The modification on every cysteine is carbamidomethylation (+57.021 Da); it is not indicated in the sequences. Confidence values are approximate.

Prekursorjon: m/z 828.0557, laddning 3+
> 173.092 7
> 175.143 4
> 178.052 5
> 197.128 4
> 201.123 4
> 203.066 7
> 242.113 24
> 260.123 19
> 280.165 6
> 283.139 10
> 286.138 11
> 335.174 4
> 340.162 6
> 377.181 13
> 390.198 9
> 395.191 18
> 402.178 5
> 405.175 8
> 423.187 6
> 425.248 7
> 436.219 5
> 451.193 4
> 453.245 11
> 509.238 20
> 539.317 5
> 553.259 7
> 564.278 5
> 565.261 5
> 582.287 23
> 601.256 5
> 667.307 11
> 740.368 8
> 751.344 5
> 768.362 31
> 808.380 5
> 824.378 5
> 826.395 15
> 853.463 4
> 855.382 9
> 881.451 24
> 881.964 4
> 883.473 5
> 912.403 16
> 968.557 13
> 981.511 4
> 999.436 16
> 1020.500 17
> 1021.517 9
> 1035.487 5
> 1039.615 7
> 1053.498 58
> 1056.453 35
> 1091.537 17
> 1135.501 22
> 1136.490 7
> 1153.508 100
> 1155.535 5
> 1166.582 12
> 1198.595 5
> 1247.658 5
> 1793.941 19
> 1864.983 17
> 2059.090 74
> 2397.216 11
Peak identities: y(3) +NEK 390.198 | y(4) +Y 553.259 | y(5) +N 667.307 | y(7) +ST 855.382 | y(8) +G 912.403 | y(9) +S 999.436 | y(10) +G 1056.453 | y(11) +P 1153.508 | b(3) +PGQ 283.139 | b(4) +G 340.162 | b(5) +L 453.245 | b(6) +E 582.287 | b(7) +W 768.362 | b(8) +I 881.451 | b(10) +GD 1053.498 | b(11) +I 1166.582 | y(11)-H2O 1135.501 | y(11)-NH3 1136.490 | y(21)-H2O++ 1155.535 | b(5)-NH3 436.219 | b(6)-H2O 564.278 | b(6)-NH3 565.261 | b(7)-NH3 751.344 | b(10)-H2O 1035.487 | a(5) 425.248 | a(7) 740.368 | internal PGS 242.113 | internal IGD 286.138 | internal YPGS 405.175
Sequence: PGQGLEWIGDIYPGSGSTNYNEK
Reliability: 99%
Modified residues: none
Elemental formula: C110H160N28O38
Mass error: +0.2 ppm
Backbone bonds with an ion: 16 of 22
Observed mass: 2481.145 Da
Stretches of unproven order: P1-Q3, G9-D10, S17-T18, N21-K23

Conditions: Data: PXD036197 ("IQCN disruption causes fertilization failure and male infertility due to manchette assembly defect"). The sample was taken from Mus musculus. Experimental condition: strain: C57BL/6J; material: testis; time: 8 weeks of age; extract: calmodulin immunoprecipitation eluate. enzyme=trypsin. The instrument in this experiment was Q Exactive HF. Multiply charged fragments may be listed at their singly charged m/z, since the data were charge-deconvoluted.